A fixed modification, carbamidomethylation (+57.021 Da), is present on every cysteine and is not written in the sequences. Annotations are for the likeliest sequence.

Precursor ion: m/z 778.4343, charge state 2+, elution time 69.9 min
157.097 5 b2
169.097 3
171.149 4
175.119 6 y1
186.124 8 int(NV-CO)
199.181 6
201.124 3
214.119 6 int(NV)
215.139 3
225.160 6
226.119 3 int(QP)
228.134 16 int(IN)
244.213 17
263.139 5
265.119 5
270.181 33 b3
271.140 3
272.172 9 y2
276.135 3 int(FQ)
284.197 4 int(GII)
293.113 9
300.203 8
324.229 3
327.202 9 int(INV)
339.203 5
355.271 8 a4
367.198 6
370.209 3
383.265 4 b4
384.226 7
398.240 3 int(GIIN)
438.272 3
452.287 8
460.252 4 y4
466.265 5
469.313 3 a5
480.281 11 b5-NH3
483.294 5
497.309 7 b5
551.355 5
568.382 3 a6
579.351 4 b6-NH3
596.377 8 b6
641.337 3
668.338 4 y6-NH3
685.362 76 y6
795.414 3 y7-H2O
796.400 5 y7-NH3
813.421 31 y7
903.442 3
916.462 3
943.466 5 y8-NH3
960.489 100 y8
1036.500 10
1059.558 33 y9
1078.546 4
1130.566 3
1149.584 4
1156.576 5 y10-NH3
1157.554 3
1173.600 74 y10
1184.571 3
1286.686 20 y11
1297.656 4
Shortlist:
  VGIINVFQPQSTPR (very strong)
Modified residues: none | Molecular formula: C70H114N20O20 | Mass error: +1.4 ppm | Matched intensity: 76% | Bonds covered: 10 of 13 | Stretches of unproven order: V1-G2, P9-Q10, S11-T12

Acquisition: Organism of origin: Entamoeba histolytica HM-1:IMSS. DSP crosslinking, anti-HA agarose immunoprecipitation, HA-peptide elution; SP3 cleanup, reduction/alkylation, on-bead trypsin digestion; nanoLC C18 reverse-phase, Orbitrap Fusion Lumos DDA with HCD; Mascot/Scaffold search. Recorded for this sample: strain: HM-1:IMSS; material: trophozoites; genotype: HA-EhRacM overexpression; treatment: DSP crosslinking; medium: BIS medium; extract: anti-HA co-immunoprecipitation eluate. The proteins were cleaved with trypsin. Tandem mass spectra were obtained on Orbitrap Fusion Lumos.